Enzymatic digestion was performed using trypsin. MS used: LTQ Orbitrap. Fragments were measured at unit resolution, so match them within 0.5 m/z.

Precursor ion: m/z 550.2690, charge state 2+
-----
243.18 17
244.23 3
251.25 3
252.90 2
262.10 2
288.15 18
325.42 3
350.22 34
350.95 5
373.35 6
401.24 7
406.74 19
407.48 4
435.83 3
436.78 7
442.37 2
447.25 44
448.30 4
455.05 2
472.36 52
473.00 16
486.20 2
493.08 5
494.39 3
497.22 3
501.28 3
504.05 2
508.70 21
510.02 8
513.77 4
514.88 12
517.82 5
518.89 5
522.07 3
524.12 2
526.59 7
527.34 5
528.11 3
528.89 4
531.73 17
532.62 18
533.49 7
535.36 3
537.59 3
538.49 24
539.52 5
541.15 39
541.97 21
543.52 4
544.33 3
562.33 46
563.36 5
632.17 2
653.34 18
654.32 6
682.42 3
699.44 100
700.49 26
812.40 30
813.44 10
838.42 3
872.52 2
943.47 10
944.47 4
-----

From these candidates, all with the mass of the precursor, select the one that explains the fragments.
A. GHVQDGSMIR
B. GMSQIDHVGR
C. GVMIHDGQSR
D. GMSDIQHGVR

The answer is C, GVMIHDGQSR. Counting the matched b and y ions gives 6 for A, 2 for B, 15 for C and 3 for D.

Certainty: confident
Identified fragments:
* 699.44 = y(6)
* 472.36 = y(8)++
* 562.33 = y(5)
* 447.25 = y(4)
* 541.15 = precursor-H2O++
* 350.22 = y(6)++
* 812.40 = y(7)
* 700.49 = y(6) M+1
* 406.74 = y(7)++
* 288.15 = b(3)
* 653.34 = b(6)
* 813.44 = y(7) M+1
* 943.47 = y(8)
* 401.24 = b(4)
* 654.32 = b(6) M+1
* 563.36 = y(5) M+1
* 448.30 = y(4) M+1
* 944.47 = y(8) M+1
* 838.42 = b(8)
* 262.10 = y(2)